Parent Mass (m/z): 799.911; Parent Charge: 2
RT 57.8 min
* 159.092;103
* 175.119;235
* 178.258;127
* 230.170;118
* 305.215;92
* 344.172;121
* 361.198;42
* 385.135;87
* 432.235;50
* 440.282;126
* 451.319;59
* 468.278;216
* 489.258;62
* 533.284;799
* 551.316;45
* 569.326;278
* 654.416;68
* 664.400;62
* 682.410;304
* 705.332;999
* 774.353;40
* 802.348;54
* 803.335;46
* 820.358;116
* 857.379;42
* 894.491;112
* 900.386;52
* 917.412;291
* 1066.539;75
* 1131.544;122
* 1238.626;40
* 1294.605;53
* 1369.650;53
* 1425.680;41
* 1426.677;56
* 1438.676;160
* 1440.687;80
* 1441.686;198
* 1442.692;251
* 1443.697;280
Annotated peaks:
175.119: y1 +R
361.198: y2 +W
432.235: y3 +A
533.284: y4 +T
705.332: y6 +GD
820.358: y7 +N(deam)
917.412: y8 +P
1131.544: y10 +TL
468.278: b1 +(tmtpro)-Y
569.326: b2 +T
682.410: b3 +L
894.491: b5 +PN(deam)
1066.539: b7 +GD
1238.626: b9 +TA
344.172: y2-NH3
802.348: y7-H2O
803.335: y7-NH3
900.386: y8-NH3
551.316: b2-H2O
664.400: b3-H2O
440.282: a1
654.416: a3
385.135: int. PN(deam)GD
159.092: imm(W)
305.215: intact tag
Suggested sequence: (tmtpro)-YTLPN(deam)GDTAWR, probability 99%
PTMs: a TMTpro tag on the N-terminus and deamidation on N5
Monoisotopic mass: 1597.8061 Da
Backbone bonds with an ion: 9 of 10
Precursor neutral mass: 1597.807 Da
Residues whose order the peaks leave open: G6-D7

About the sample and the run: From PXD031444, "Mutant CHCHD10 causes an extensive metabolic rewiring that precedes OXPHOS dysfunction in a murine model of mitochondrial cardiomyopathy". The sample under study is from Mus musculus. Protease: trypsin. Tandem mass spectra were obtained on Orbitrap Fusion Lumos by means of HCD fragmentation.